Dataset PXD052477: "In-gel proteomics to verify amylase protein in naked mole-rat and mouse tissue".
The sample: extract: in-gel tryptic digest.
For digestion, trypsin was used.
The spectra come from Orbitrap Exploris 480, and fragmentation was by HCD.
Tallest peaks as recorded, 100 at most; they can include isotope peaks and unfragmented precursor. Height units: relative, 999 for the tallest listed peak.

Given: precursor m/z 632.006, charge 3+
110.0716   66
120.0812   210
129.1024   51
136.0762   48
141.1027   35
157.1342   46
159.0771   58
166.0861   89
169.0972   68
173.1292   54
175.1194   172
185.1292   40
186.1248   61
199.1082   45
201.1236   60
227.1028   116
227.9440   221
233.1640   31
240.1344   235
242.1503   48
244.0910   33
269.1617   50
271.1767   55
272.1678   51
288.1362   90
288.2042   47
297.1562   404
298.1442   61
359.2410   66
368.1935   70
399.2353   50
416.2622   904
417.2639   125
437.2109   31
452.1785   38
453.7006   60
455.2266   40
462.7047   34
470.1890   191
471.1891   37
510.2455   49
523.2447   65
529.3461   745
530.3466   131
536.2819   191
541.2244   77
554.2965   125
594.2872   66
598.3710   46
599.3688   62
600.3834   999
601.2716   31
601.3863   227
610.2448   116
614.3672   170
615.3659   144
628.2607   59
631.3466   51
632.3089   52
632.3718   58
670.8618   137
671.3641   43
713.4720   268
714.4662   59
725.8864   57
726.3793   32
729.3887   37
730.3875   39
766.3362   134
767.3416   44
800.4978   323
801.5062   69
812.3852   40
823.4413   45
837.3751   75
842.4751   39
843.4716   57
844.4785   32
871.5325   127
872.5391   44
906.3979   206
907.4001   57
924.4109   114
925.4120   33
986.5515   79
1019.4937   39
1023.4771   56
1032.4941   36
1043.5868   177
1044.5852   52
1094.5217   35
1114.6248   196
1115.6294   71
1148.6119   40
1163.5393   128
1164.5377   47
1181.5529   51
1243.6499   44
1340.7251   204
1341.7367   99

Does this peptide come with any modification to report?
No, none.

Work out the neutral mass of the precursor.
In daltons, 1892.996, from (m/z − 1.00728) × 3.

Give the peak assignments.
175.1194: y1+ +R, 288.2042: y2+ +L, 359.2410: y3+ +A, 416.2622: y4+ +G, 529.3461: y5+ +L, 600.3834: y6+ +A, 713.4720: y7+ +L, 800.4978: y8+ +S, 871.5325: y9+ +A, 1043.5868: y11+ +GD, 1114.6248: y12+ +A, 1340.7251: y14+ +PE, 670.8618: y14++, 159.0771: b2+ +AS, 554.2965: b6+, 1023.4771: b11+, 1094.5217: b12+ +A, 1181.5529: b13+ +S, 271.1767: y2-NH3+, 399.2353: y4-NH3+, 725.8864: y15-H2O++, 726.3793: y15-NH3++, 240.1344: b3-H2O+, 536.2819: b6-H2O+, 1163.5393: b13-H2O+, 141.1027: internal PA-CO, 157.1342: internal LA-CO, 169.0972: internal PA, 173.1292: internal SL-CO, 185.1292: internal LA, 199.1082: internal PE-CO, 201.1236: internal SL, 227.1028: internal PE, 242.1503: internal ALG, 244.0910: internal AGD, 297.1562: internal PAQ, 470.1890: internal PEAGD, 541.2244: internal PEAGDA, 594.2872: internal PAQPEA, 417.2639: y4+ isotope, 471.1891: internal PEAGD isotope, 530.3466: y5+ isotope, 601.3863: y6+ isotope, 671.3641: y14++ isotope, 801.5062: y8+ isotope, 872.5391: y9+ isotope, 1044.5852: y11+ isotope, 1115.6294: y12+ isotope, 1164.5377: b13-H2O+ isotope, 1341.7367: y14+ isotope

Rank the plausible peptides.
ASVPAQPEAGDASLALGALR
ID confidence: 99%
Competing matches: -